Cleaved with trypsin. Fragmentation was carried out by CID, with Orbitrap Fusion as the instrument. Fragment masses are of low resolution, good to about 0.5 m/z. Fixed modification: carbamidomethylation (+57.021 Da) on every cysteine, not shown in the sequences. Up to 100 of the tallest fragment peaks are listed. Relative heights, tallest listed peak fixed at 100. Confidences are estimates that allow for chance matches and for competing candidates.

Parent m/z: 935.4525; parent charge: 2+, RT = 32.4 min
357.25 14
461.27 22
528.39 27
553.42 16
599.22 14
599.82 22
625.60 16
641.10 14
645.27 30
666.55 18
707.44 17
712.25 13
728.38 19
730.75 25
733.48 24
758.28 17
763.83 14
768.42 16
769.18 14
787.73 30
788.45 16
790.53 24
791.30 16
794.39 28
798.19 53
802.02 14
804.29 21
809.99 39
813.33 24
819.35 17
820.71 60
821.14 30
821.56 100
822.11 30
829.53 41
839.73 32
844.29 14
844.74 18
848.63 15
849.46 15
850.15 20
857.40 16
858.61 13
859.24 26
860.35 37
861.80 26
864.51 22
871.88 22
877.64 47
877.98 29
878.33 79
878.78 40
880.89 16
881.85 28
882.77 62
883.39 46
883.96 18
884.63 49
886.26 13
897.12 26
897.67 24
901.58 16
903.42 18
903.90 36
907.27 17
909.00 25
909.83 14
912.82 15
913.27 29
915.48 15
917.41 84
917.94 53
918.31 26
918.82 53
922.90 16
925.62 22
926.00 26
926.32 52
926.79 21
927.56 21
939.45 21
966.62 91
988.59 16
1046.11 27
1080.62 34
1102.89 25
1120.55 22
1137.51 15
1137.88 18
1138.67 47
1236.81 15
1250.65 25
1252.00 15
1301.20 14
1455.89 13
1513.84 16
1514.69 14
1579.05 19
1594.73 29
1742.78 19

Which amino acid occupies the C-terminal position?
That is lysine (K).

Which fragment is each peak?
357.25 [y3], 528.39 [y5], 599.22 [y6], 728.38 [y7], 829.53 [y8], 966.62 [y9], 1080.62 [y10], 1137.51 [y11], 1250.65 [y12], 1594.73 [y15], 798.19 [y15²⁺], 848.63 [y16²⁺], 733.48 [b7], 790.53 [b8], 1513.84 [b15], 926.32 [precursor-H2O²⁺], 1514.69 [b15 M+1]

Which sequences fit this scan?
SSTTNELGNHTEAGNPLK, probability 99%

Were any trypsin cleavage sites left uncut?
Missed cleavages: none.

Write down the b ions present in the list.
b7, b8 and b15.

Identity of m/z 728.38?
The peak at m/z 728.38 is y7: the last 7 residues (EAGNPLK), charge 1+.